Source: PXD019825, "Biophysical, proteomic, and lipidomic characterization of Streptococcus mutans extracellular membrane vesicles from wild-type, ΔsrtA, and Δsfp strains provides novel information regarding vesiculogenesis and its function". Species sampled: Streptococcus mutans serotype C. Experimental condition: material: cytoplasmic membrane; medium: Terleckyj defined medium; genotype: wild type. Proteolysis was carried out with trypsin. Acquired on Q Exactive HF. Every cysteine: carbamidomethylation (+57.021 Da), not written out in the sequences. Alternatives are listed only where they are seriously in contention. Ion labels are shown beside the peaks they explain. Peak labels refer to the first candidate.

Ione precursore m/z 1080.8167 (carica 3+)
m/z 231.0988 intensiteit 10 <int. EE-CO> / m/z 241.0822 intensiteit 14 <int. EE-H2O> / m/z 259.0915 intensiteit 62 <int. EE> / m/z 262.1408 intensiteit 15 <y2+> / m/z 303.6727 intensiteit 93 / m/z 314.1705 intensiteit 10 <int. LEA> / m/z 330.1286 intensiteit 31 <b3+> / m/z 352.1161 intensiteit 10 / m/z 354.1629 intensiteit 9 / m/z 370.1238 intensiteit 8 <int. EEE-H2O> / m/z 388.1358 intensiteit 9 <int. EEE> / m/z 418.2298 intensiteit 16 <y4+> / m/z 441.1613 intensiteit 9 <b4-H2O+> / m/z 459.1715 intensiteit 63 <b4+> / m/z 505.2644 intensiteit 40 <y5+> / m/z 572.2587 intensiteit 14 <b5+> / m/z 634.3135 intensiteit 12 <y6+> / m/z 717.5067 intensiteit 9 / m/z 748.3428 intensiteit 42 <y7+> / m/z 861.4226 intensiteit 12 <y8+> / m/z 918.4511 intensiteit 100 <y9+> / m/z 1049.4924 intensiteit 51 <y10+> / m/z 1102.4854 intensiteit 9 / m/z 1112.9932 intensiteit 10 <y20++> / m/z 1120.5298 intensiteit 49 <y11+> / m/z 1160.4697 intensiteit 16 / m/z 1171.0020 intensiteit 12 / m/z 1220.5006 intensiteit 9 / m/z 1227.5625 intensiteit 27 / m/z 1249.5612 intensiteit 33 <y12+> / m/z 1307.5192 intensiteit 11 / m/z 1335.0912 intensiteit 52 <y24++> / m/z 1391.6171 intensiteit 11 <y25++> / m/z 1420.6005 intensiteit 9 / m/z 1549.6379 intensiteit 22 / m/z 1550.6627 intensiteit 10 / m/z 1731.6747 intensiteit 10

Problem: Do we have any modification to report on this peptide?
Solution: No modification to report.

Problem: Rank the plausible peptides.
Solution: AEEEISELDDEDRAEFLEAMGLNESGVDK
P(correct): 99%
Other possibilities: none

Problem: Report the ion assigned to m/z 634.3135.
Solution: Assignment for m/z 634.3135: y6+, i.e. the last 6 residues (ESGVDK), charge 1+.

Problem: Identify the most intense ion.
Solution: That's y9+ at m/z 918.4511, in other words the last 9 residues (GLNESGVDK), charge 1+.